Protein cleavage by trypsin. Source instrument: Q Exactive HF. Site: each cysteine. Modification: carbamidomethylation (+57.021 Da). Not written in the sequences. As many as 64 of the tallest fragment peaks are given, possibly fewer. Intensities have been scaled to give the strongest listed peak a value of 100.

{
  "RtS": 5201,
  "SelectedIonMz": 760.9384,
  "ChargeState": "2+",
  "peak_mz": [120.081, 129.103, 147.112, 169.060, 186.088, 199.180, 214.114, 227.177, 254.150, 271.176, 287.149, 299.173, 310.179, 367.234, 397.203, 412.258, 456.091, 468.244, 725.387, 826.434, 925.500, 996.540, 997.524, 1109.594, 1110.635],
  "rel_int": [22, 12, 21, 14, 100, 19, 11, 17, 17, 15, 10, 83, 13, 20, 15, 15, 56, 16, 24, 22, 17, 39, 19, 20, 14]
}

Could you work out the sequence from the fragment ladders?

The precursor m/z of 760.9384 at charge 2+ translates to a neutral mass of 1519.862 Da.

The y ladder begins at 19.018 (water plus a proton) and is read from the C-terminus:
y1 147.112: +128.094 = K
y2 310.179: +163.067 = Y
y3 397.203: +87.024 = S
y4 468.244: +71.041 = A
y? 725.387: +257.143 = maybe E + K, or R + T; order not shown
y? 826.434: +101.047 = T
y? 925.500: +99.066 = V
y? 996.540: +71.040 = A
Subtracting the last y ion from MH+: 524.33 = a stretch that the mass alone does not identify

b series, N-terminal residue first, counted from a proton (1.007):
b2 186.088: +185.081 = maybe A + N, or G + Q; order not shown
b3 299.173: +113.085 = L/I
b4 412.258: +113.085 = L/I

Joining the ladders at b 412.258 and y 996.540: 113.08 = L/I

Putting the steps together: [185.081]LLLAVT[257.143]ASYK. This is not a full sequence. L = Leu or Ile.

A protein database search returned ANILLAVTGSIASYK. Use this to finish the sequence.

185.081 Da is AN, whose residues add up to 185.080.
257.143 Da is GSI, whose residues add up to 257.138.
Calculated mass 1519.861 Da; observed 1519.862 Da.

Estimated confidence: 99%
Interpreted peaks: 186.088 b2; 299.173 b3; 996.540 y10; 725.387 y7; 826.434 y8; 147.112 y1; 199.180 internal IL-CO; 227.177 internal IL; 925.500 y9; 468.244 y4; 412.258 b4; 397.203 y3; 271.176 a3; 169.060 b2-NH3; 310.179 y2; 129.103 y1-H2O